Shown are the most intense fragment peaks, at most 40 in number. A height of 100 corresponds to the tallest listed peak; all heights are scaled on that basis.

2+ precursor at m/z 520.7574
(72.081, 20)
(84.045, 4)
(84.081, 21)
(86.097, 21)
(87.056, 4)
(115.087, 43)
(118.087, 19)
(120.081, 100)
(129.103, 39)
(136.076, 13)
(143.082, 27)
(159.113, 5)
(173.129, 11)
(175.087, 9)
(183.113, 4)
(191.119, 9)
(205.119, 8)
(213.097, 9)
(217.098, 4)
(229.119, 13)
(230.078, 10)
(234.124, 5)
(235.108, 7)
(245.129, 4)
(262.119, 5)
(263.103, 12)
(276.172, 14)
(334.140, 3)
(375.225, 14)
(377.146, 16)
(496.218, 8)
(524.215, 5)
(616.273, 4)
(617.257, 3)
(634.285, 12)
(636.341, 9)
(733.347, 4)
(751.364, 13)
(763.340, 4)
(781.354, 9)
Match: AAFDNFKEV [0.99]
Mods: none; Theoretical neutral mass: 1039.4975 Da; Precursor error: +2.7 ppm; Bonds covered: 5 of 8; Observed mass: 1039.500 Da; Stretches of unproven order: N5-F6, K7-E8
Peaks accounted for: 120.081 is immonium F, 115.087 is a2, 143.082 is b2, 84.081 is immonium K-17, 72.081 is immonium V, 118.087 is y1, 377.146 is internal-FDN, 375.225 is y3, 276.172 is internal-FK, 229.119 is y2-18, 751.364 is y6, 263.103 is internal-FD, 230.078 is internal-DN, 636.341 is y5, 235.108 is internal-FD-28, 524.215 is internal-FDNF, 234.124 is internal-NF-28, 262.119 is internal-NF, 87.056 is immonium N, 84.045 is immonium E-18, 733.347 is y6-18, 334.140 is internal-AFD

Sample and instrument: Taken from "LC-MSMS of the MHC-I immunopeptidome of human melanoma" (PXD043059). Material from Homo sapiens was analysed. Sample details: extract: MHC class I immunoprecipitated peptides. No digest: the peptides were measured without adding a protease. The spectra were recorded on orbitrap.